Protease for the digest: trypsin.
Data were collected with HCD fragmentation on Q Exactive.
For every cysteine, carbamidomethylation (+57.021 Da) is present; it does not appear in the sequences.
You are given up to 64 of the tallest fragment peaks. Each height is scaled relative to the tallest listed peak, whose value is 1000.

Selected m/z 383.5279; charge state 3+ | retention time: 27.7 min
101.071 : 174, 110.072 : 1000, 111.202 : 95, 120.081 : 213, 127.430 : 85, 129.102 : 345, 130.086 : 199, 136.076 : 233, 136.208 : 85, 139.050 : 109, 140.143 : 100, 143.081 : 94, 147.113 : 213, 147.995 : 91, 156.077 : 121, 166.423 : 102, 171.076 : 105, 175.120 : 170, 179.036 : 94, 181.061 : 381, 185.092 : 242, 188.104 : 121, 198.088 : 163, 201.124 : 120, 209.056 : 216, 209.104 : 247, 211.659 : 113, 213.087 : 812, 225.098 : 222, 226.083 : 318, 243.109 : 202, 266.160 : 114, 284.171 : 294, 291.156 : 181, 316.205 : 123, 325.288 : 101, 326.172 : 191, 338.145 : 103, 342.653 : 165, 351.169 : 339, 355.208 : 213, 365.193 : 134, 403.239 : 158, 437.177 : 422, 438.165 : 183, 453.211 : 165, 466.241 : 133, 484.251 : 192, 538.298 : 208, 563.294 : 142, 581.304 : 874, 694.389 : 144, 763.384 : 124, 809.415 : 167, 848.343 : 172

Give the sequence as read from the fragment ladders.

The precursor at m/z 383.5279 with charge 3+ has a neutral mass of 1147.562 Da.

y ladder (C-terminus first), start = water + proton (19.018):
y1 147.113: +128.095 = K
y2 284.171: +137.058 = H
y3 355.208: +71.037 = A
y4 484.251: +129.043 = E
y5 581.304: +97.053 = P
y6 694.389: +113.085 = L/I
y7 809.415: +115.026 = D
Last y -> MH+ (whole peptide): 339.15 = a stretch that the mass alone does not identify

Combined: {339.15}DLPEAHK. These steps give only the mass of each gap. Any L could be I.

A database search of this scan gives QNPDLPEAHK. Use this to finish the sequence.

The gap of 339.15 is QNP, calculated 339.154.
The peptide's calculated mass is 1147.562 Da.

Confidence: 99%
Marked peaks:
101.07 → a1
110.07 → H immonium
129.10 → y1-H2O
130.09 → y1-NH3
147.11 → y1
185.09 → int(PD-CO)
209.10 → int(AH)
213.09 → int(PD)
225.10 → b2-H2O
226.08 → b2-NH3
243.11 → b2
266.16 → y2-H2O
284.17 → y2
291.16 → y5++
326.17 → int(PDL)
338.15 → int(EAH)
355.21 → y3
437.18 → b4-H2O
438.17 → b4-NH3
466.24 → y4-H2O
484.25 → y4
563.29 → y5-H2O
581.30 → y5
694.39 → y6
809.42 → y7